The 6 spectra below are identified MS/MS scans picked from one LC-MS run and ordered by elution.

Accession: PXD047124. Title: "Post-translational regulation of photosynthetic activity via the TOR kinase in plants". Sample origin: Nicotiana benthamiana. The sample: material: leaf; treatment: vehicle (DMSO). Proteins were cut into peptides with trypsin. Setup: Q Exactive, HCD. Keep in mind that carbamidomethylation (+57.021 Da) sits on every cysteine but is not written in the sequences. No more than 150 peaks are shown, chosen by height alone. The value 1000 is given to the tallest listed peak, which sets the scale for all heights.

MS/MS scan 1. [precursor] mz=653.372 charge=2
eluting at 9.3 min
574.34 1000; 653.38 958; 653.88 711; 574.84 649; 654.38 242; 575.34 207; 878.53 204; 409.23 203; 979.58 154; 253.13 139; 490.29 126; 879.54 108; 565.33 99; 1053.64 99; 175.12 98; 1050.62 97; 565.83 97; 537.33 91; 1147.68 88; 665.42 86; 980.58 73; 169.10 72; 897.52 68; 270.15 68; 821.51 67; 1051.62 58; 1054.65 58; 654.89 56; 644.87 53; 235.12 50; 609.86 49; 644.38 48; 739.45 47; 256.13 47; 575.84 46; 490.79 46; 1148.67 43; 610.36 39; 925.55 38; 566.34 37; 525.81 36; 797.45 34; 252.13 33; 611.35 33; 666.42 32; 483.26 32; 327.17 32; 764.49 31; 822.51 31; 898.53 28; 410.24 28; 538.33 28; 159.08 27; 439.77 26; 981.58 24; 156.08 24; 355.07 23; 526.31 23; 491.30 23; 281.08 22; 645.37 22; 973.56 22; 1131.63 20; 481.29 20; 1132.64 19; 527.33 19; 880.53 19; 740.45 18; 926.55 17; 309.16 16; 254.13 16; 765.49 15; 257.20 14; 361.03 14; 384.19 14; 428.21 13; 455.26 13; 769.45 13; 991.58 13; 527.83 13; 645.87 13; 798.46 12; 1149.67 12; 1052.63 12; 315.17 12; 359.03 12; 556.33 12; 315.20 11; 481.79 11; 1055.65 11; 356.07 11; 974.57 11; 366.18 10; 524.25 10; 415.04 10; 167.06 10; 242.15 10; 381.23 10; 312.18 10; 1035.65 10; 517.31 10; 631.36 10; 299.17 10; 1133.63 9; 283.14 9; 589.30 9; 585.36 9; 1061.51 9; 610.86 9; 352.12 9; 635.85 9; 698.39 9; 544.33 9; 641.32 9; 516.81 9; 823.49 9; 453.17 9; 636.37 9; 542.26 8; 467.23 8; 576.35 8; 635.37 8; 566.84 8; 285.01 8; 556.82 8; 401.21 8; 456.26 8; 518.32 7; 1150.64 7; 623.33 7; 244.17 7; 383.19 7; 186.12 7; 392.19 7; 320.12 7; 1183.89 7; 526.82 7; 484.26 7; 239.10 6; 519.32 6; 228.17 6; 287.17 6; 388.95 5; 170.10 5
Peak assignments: 175.12 is y1 | 312.18 is y2 | 409.23 is y3 | 537.33 is y4 | 665.42 is y5 | 764.49 is y6 | 821.51 is y7 | 878.53 is y8 | 439.77 is y8²⁺ | 979.58 is y9 | 490.29 is y9²⁺ | 1050.62 is y10 | 525.81 is y10²⁺ | 1147.68 is y11 | 574.34 is y11²⁺ | 609.86 is y12²⁺ | 159.08 is b2 | 256.13 is b3 | 327.17 is b4 | 428.21 is b5 | 542.26 is b7 | 897.52 is b10 | 1131.63 is b12 | 519.32 is y4-H2O | 481.29 is y9-H2O²⁺ | 516.81 is y10-H2O²⁺ | 565.33 is y11-H2O²⁺ | 309.16 is b4-H2O | 467.23 is b6-H2O | 524.25 is b7-H2O | 299.17 is a4 | 644.38 is parent-H2O²⁺ | 653.38 is parent²⁺ | 169.10 is internal AP | 228.17 is internal VK | 235.12 is internal PH | 252.13 is internal PAT-H2O | 257.20 is internal KK | 270.15 is internal PAT | 315.17 is internal TGGV | 384.19 is internal PATGG | 483.26 is internal PATGGV | 170.10 is internal AP isotope | 481.79 is y9-H2O²⁺ isotope | 484.26 is internal PATGGV isotope | 490.79 is y9²⁺ isotope | 491.30 is y9²⁺ 2nd isotope | 517.31 is y10-H2O²⁺ isotope | 526.31 is y10²⁺ isotope | 538.33 is y4 isotope | 565.83 is y11-H2O²⁺ isotope | 566.34 is y11-H2O²⁺ 2nd isotope | 566.84 is y11-H2O²⁺ 3rd isotope | 574.84 is y11²⁺ isotope | 575.34 is y11²⁺ 2nd isotope | 575.84 is y11²⁺ 3rd isotope | 610.36 is y12²⁺ isotope | 610.86 is y12²⁺ 2nd isotope | 644.87 is parent-H2O²⁺ isotope | 653.88 is parent²⁺ isotope | 654.38 is parent²⁺ 2nd isotope | 654.89 is parent²⁺ 3rd isotope | 666.42 is y5 isotope | 765.49 is y6 isotope | 822.51 is y7 isotope | 879.54 is y8 isotope | 898.53 is b10 isotope | 980.58 is y9 isotope | 981.58 is y9 2nd isotope | 1051.62 is y10 isotope | 1052.63 is y10 2nd isotope | 1132.64 is b12 isotope | 1133.63 is b12 2nd isotope | 1148.67 is y11 isotope
Sequence: SAPATGGVKKPHR (very high)
Formula: C56H96N20O16 | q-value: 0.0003 | Order not shown by the fragments: none

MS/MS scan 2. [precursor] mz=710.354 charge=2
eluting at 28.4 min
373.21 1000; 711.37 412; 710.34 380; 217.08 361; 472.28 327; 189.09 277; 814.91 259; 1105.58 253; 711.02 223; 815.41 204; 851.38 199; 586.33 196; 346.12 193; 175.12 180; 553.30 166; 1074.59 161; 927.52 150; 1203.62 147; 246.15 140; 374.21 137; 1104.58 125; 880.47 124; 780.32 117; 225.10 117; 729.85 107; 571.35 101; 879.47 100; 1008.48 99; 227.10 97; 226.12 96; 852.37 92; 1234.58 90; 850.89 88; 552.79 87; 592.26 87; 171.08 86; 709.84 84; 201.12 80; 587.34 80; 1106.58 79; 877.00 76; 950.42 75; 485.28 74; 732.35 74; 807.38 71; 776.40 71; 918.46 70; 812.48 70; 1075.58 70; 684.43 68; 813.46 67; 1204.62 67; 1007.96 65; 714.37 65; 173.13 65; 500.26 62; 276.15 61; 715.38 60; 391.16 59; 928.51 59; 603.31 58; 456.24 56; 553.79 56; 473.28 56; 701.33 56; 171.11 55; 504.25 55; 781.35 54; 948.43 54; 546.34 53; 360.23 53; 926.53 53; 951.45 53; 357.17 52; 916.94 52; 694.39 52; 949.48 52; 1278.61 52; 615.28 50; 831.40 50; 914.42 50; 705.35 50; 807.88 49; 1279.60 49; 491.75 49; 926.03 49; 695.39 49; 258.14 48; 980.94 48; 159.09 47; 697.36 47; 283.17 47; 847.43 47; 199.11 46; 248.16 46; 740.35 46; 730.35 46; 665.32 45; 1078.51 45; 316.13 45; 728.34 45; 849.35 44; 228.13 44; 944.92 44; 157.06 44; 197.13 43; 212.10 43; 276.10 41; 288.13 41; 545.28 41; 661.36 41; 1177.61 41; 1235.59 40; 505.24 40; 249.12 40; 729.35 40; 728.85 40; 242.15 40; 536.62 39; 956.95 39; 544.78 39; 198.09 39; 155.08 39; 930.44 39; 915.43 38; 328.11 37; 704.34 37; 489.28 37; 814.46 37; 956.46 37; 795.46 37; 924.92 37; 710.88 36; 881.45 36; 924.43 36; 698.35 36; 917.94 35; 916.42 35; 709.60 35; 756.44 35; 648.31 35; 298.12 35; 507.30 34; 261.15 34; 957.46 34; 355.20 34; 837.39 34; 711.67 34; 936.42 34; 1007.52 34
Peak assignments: 276.15 is y2 | 373.21 is y3 | 472.28 is y4 | 571.35 is y5 | 684.43 is y6 | 812.48 is y7 | 927.52 is y8 | 1074.59 is y9 | 1203.62 is y10 | 217.08 is b2 | 346.12 is b3 | 849.35 is b7 | 948.43 is b8 | 258.14 is y2-H2O | 355.20 is y3-H2O | 795.46 is y7-NH3 | 328.11 is b3-H2O | 189.09 is a2 | 701.33 is parent-H2O²⁺ | 357.17 is internal DQL | 391.16 is internal FDQ | 456.24 is internal DQLV | 374.21 is y3 isotope | 473.28 is y4 isotope | 1204.62 is y10 isotope
Sequence: SEEFDQLVVPEK (very high)
Formula: C63H98N14O23 | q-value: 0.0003 | Order not shown by the fragments: S1-E2, E11-K12

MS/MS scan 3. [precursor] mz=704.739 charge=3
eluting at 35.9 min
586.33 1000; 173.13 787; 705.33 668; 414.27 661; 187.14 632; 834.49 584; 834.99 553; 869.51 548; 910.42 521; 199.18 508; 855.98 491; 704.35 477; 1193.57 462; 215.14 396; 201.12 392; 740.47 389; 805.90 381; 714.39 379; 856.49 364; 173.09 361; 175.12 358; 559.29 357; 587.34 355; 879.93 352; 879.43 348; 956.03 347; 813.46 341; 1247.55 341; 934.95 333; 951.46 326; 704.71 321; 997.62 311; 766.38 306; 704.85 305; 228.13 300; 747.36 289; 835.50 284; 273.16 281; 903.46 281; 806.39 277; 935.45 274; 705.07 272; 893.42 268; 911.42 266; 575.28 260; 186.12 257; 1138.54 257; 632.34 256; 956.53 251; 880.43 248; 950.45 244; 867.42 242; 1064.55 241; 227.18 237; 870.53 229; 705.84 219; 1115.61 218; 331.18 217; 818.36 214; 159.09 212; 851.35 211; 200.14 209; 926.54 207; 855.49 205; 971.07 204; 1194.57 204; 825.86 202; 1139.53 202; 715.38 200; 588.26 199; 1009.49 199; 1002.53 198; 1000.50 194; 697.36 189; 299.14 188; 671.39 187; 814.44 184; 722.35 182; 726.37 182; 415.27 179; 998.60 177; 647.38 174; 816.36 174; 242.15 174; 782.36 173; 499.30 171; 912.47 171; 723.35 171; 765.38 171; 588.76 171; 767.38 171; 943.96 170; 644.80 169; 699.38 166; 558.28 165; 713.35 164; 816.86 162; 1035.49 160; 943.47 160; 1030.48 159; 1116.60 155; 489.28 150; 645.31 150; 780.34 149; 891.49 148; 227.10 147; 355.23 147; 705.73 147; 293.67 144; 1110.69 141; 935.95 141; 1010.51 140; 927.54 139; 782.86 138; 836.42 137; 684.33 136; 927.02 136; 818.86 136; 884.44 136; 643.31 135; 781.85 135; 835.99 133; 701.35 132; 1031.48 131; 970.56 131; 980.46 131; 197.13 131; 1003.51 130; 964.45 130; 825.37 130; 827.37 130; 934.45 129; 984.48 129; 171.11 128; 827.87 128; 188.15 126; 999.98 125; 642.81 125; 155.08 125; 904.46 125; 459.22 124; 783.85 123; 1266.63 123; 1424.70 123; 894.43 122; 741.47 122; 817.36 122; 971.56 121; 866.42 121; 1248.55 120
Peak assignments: 414.27 is y4 | 740.47 is y8 | 869.51 is y9 | 997.62 is y10 | 499.30 is y10²⁺ | 1110.69 is y11 | 834.49 is y16²⁺ | 970.56 is y19²⁺ | 647.38 is y19³⁺ | 173.09 is b2 | 903.46 is b9 | 1002.53 is b10 | 1115.61 is b11 | 715.38 is b14²⁺ | 927.02 is b19²⁺ | 155.08 is b2-H2O | 299.14 is b4-H2O | 415.27 is y4 isotope | 741.47 is y8 isotope | 834.99 is y16²⁺ isotope | 835.50 is y16²⁺ 2nd isotope | 904.46 is b9 isotope | 971.07 is y19²⁺ isotope | 971.56 is y19²⁺ 2nd isotope
Sequence: TASGKPFVDVLKEGGVLPGIK (very high)
Formula: C97H162N24O28 | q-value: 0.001 | Order not shown by the fragments: T1-A2, S3-K5, P6-D9, G15-L17, P18-G19, I20-K21

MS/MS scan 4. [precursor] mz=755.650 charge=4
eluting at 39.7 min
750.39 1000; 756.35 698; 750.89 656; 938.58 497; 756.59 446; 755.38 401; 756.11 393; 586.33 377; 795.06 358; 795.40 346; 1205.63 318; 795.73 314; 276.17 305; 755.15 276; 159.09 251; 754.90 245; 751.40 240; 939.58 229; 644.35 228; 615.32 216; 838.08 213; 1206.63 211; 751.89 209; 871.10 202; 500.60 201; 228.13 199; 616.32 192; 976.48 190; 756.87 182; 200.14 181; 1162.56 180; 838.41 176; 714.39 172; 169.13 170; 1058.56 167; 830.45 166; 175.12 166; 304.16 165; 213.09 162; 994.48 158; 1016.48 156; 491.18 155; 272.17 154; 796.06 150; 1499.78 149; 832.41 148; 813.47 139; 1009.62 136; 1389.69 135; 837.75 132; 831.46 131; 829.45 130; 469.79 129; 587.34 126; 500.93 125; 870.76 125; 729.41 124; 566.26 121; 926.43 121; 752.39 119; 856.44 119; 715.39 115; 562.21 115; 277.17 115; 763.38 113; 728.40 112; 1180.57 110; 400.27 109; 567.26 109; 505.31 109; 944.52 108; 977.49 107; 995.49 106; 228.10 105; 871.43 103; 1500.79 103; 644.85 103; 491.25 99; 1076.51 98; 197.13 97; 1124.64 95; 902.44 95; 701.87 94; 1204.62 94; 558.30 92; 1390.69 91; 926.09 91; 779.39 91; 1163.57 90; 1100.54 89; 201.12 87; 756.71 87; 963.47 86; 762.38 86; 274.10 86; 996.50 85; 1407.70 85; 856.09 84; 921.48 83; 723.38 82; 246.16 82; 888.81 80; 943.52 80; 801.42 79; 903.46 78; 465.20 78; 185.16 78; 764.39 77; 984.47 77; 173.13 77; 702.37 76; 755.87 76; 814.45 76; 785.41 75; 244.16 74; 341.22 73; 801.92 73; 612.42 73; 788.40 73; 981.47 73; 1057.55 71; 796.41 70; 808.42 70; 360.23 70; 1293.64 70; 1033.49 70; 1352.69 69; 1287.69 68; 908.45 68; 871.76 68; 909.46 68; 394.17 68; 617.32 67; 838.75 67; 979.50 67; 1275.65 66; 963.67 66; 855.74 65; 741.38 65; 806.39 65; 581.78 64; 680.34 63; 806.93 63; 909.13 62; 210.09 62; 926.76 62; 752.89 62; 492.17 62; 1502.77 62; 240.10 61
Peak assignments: 175.12 is y1 | 272.17 is y2 | 400.27 is y3 | 612.42 is y5 | 938.58 is y8 | 469.79 is y8²⁺ | 1009.62 is y9 | 505.31 is y9²⁺ | 1124.64 is y10 | 1287.69 is y11 | 644.35 is y11²⁺ | 701.87 is y12²⁺ | 1499.78 is y13 | 750.39 is y13²⁺ | 500.60 is y13³⁺ | 806.93 is y14²⁺ | 921.48 is y25³⁺ | 723.38 is y27⁴⁺ | 994.48 is b11 | 1180.57 is b12 | 1293.64 is b13 | 1407.70 is b14 | 741.38 is y13-H2O²⁺ | 240.10 is b3-H2O | 806.39 is b9-H2O | 976.48 is b11-H2O | 1162.56 is b12-H2O | 581.78 is b12-H2O²⁺ | 1275.65 is b13-H2O | 1389.69 is b14-H2O | 1502.77 is b15-H2O | 341.22 is internal LNI | 491.18 is internal PDYD | 562.21 is internal PDYDA | 159.09 is Imm-W | 500.93 is y13³⁺ isotope | 644.85 is y11²⁺ isotope | 702.37 is y12²⁺ isotope | 750.89 is y13²⁺ isotope | 751.40 is y13²⁺ 2nd isotope | 939.58 is y8 isotope | 977.49 is b11-H2O isotope | 995.49 is b11 isotope | 996.50 is b11 2nd isotope | 1163.57 is b12-H2O isotope | 1390.69 is b14-H2O isotope | 1500.79 is y13 isotope
Sequence: EGAATAVSHGLWLNIPDYDAPTQLVKPR (very high)
Formula: C136H211N37O41 | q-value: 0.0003 | Order not shown by the fragments: G2-A3, A4-L11, P21-Q23, L24-V25

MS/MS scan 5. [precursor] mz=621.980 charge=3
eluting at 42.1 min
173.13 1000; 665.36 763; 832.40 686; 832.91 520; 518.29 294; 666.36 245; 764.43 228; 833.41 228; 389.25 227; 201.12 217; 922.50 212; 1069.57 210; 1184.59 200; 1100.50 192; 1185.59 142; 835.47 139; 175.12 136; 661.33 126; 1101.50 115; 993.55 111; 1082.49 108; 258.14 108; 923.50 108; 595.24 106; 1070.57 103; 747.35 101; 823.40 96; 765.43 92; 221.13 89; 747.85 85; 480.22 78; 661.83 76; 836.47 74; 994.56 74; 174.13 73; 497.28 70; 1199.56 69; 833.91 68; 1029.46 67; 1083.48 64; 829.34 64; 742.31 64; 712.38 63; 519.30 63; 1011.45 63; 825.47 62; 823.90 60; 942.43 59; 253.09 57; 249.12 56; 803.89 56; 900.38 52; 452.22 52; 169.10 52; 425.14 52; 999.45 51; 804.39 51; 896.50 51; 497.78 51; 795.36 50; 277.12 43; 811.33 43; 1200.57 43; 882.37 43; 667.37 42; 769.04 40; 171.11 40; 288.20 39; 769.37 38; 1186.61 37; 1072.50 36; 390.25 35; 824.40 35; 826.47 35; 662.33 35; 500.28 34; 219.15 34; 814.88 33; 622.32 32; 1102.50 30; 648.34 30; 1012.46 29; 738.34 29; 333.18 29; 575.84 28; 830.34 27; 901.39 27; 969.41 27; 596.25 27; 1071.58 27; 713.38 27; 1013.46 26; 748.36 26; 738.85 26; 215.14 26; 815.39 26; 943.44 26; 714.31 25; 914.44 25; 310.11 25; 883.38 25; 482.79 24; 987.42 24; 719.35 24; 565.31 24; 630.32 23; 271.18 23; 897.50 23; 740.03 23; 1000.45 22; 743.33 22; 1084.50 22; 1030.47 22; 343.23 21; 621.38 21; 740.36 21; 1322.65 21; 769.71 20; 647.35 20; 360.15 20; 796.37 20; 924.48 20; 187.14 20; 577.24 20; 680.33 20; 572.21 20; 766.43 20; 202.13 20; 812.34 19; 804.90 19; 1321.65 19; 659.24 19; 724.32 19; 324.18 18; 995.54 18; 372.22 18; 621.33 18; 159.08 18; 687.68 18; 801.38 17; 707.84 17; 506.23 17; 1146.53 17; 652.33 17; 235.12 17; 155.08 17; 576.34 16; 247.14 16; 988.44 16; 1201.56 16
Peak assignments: 175.12 is y1 | 288.20 is y2 | 389.25 is y3 | 518.29 is y4 | 665.36 is y5 | 333.18 is y5²⁺ | 764.43 is y6 | 835.47 is y7 | 922.50 is y8 | 1069.57 is y9 | 1184.59 is y10 | 1321.65 is y11 | 661.33 is y11²⁺ | 747.35 is y13²⁺ | 803.89 is y14²⁺ | 832.40 is y15²⁺ | 201.12 is b2 | 258.14 is b3 | 680.33 is b7 | 795.36 is b8 | 942.43 is b9 | 1029.46 is b10 | 1100.50 is b11 | 1199.56 is b12 | 738.34 is b14²⁺ | 271.18 is y2-NH3 | 372.22 is y3-NH3 | 500.28 is y4-H2O | 647.35 is y5-H2O | 648.34 is y5-NH3 | 324.18 is y5-H2O²⁺ | 652.33 is y11-H2O²⁺ | 823.40 is y15-H2O²⁺ | 1011.45 is b10-H2O | 506.23 is b10-H2O²⁺ | 1082.49 is b11-H2O | 173.13 is a2 | 914.44 is a9 | 1072.50 is a11 | 159.08 is internal SA | 171.11 is internal LG | 187.14 is internal TI-CO | 215.14 is internal TI | 219.15 is internal VF-CO | 247.14 is internal VF | 249.12 is internal FE-CO | 253.09 is internal DH | 277.12 is internal FE | 310.11 is internal GDH | 425.14 is internal GDHD | 174.13 is a2 isotope | 202.13 is b2 isotope | 390.25 is y3 isotope | 519.30 is y4 isotope | 661.83 is y11²⁺ isotope | 662.33 is y11²⁺ 2nd isotope | 666.36 is y5 isotope | 738.85 is b14²⁺ isotope | 747.85 is y13²⁺ isotope | 748.36 is y13²⁺ 2nd isotope | 765.43 is y6 isotope | 766.43 is y6 2nd isotope | 796.37 is b8 isotope | 804.39 is y14²⁺ isotope | 823.90 is y15-H2O²⁺ isotope | 824.40 is y15-H2O²⁺ 2nd isotope | 832.91 is y15²⁺ isotope | 833.41 is y15²⁺ 2nd isotope | 833.91 is y15²⁺ 3rd isotope | 836.47 is y7 isotope | 923.50 is y8 isotope | 943.44 is b9 isotope | 1012.46 is b10-H2O isotope | 1013.46 is b10-H2O 2nd isotope | 1030.47 is b10 isotope | 1070.57 is y9 isotope | 1071.58 is y9 2nd isotope | 1083.48 is b11-H2O isotope | 1101.50 is b11 isotope | 1102.50 is b11 2nd isotope | 1185.59 is y10 isotope | 1186.61 is y10 2nd isotope | 1200.57 is b12 isotope | 1322.65 is y11 isotope
Sequence: SLGLGDHDFSAVFETIR (very high)
Formula: C83H126N22O27 | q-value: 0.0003 | Order not shown by the fragments: S1-L2, G5-D6

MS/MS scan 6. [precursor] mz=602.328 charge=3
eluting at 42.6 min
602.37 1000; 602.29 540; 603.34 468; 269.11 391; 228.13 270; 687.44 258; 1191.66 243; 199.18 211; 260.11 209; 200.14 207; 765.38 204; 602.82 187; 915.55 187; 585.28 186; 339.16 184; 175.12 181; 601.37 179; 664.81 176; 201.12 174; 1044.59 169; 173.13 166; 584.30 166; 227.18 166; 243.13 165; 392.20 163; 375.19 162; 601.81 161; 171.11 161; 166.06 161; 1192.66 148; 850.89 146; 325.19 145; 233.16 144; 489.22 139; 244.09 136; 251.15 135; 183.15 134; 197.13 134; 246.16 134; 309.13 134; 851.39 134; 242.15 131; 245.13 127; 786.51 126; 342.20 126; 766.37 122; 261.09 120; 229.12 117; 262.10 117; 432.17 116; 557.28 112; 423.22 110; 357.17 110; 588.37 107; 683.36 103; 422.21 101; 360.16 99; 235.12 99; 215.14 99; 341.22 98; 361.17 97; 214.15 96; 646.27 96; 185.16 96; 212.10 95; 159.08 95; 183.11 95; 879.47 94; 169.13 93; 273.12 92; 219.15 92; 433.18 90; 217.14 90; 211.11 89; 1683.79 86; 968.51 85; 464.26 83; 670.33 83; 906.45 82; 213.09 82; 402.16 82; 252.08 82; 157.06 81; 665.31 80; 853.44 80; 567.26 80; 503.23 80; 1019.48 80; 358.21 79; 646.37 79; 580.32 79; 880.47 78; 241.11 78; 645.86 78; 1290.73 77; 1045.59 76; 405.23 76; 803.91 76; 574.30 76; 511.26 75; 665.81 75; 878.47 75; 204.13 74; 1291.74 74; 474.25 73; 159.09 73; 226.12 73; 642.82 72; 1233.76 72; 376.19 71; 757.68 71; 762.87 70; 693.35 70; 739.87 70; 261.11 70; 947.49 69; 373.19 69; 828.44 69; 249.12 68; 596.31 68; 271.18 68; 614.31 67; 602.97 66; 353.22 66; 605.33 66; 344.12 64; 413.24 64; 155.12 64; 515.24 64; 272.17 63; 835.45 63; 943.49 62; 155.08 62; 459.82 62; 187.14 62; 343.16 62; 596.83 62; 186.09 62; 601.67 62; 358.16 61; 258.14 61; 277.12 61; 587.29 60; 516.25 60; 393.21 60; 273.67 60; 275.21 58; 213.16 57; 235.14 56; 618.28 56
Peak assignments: 275.21 is y2 | 588.37 is y5 | 687.44 is y6 | 786.51 is y7 | 915.55 is y8 | 1044.59 is y9 | 1191.66 is y10 | 1290.73 is y11 | 645.86 is y11²⁺ | 159.08 is b2 | 273.12 is b3 | 402.16 is b4 | 515.24 is b5 | 614.31 is b6 | 1019.48 is b9 | 596.31 is parent-H2O³⁺ | 646.37 is y11²⁺ isotope | 1045.59 is y9 isotope | 1192.66 is y10 isotope | 1291.74 is y11 isotope
Sequence: TGNEIVFEEVVEALKK (high)
Formula: C81H133N19O27 | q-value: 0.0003 | Order not shown by the fragments: T1-G2, E12-L14